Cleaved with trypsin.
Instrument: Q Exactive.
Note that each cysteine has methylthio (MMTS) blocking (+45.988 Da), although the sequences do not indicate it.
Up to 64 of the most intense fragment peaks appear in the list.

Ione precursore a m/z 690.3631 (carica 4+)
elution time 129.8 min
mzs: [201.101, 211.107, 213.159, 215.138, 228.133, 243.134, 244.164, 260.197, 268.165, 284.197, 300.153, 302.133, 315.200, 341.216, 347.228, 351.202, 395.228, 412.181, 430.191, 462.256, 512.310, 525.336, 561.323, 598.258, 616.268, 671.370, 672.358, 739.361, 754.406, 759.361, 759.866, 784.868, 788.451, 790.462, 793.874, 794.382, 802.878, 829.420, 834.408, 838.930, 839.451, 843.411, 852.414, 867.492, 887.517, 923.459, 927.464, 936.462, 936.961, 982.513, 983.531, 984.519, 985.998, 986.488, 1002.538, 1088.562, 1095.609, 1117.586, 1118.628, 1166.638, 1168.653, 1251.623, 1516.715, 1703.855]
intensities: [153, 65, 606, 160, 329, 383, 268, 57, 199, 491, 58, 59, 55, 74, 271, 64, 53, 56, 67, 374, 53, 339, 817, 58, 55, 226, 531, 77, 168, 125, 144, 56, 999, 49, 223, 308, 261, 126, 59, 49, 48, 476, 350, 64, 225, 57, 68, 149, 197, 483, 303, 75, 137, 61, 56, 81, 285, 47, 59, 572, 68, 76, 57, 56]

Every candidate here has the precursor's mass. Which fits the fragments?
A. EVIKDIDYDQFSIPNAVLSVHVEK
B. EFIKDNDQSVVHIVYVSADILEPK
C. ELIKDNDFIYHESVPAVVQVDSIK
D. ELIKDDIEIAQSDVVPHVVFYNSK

Best fit: C

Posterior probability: 0.99
Matched peaks:
| m/z | ion |
|---|---|
| 215.138 | a2 |
| 228.133 | internal VQ |
| 243.134 | b2 |
| 260.197 | y2 |
| 268.165 | internal VPA |
| 302.133 | internal VDS |
| 347.228 | y3 |
| 430.191 | internal QVDS |
| 462.256 | y4 |
| 561.323 | y5 |
| 671.370 | y6-18 |
| 672.358 | y6-17 |
| 754.406 | y14^2+ |
| 759.361 | b12^2+ |
| 759.866 | b12^2+ iso1 |
| 788.451 | y7 |
| 793.874 | b13-18^2+ |
| 794.382 | b13-18^2+ iso1 |
| 802.878 | b13^2+ |
| 843.411 | b14-18^2+ |
| 852.414 | b14^2+ |
| 887.517 | y8 |
| 927.464 | b16-18^2+ |
| 936.462 | b16^2+ |
| 936.961 | b16^2+ iso1 |
| 985.998 | b17^2+ |
| 1088.562 | b9 |
| 1251.623 | b10 |